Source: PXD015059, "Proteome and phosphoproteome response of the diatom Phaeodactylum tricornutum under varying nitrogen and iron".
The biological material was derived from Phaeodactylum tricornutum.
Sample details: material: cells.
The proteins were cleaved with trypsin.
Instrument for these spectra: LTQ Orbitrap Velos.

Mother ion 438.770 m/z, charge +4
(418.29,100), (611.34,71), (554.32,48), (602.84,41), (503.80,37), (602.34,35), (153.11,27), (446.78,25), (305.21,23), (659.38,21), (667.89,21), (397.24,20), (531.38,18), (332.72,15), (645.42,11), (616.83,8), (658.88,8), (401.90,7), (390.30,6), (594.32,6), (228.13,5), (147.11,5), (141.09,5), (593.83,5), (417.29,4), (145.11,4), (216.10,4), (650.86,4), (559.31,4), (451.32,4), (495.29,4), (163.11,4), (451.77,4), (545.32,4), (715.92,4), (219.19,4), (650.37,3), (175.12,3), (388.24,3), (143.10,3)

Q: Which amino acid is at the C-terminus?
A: Arginine (R).

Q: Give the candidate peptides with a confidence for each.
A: [iTRAQ8plex]-ILNTNVEGK[iTRAQ8plex]R (prob. 0.99)

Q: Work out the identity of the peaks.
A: 418.29: b1, 611.34: y8++, 554.32: y7++, 602.84: y8-NH3++, 503.80: y6++, 602.34: y8-H2O++, 446.78: y5++, 305.21: intact tag, 659.38: y9-NH3++, 667.89: y9++, 397.24: y4++, 531.38: b2, 332.72: y3++, 645.42: b3, 658.88: y9-H2O++, 390.30: a1, 228.13: internal LN, 216.10: internal NT, 495.29: y6-NH3++, 545.32: y7-H2O++, 175.12: y1, 388.24: y4-H2O++